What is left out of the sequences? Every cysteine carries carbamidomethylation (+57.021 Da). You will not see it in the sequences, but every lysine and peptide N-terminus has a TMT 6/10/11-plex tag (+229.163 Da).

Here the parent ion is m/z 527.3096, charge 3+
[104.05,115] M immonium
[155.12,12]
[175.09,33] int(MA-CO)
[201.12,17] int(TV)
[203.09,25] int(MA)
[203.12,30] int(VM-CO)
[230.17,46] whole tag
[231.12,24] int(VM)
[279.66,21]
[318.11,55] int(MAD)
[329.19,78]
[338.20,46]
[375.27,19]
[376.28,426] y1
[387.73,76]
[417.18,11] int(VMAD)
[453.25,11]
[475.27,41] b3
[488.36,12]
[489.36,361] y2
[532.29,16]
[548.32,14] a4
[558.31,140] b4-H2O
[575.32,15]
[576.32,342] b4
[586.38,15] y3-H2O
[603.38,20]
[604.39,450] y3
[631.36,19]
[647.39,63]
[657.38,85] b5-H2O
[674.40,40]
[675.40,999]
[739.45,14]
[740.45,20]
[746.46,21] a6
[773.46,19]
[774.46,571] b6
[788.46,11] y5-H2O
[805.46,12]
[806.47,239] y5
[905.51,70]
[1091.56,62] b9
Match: SSATVVMADIK
How sure: very high, 99%
Elemental formula: C63[13C]8H124N14[15N]2O21S | Theoretical neutral mass: 1578.9057 Da | Mass error: +0.8 ppm | Explained intensity: 66% | Backbone bonds with an ion: 6 of 10 | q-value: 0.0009 | Protein match: FAS1 domain-containing protein (CHLRE_12g492600v5, A8JDR9) | Taxon: Chlamydomonas reinhardtii | Order taken from the database: S1-A3, M7-A8

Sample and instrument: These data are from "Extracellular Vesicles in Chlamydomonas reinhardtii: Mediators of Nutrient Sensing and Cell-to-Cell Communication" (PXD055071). Source species: Chlamydomonas reinhardtii. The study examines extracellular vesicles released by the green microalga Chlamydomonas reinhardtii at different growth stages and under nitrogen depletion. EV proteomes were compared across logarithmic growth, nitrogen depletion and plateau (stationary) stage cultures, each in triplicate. Sample conditions: material: extracellular vesicles from culture medium. Protein cleavage by trypsin. Instrument used: Orbitrap Fusion. Fragmentation used: HCD.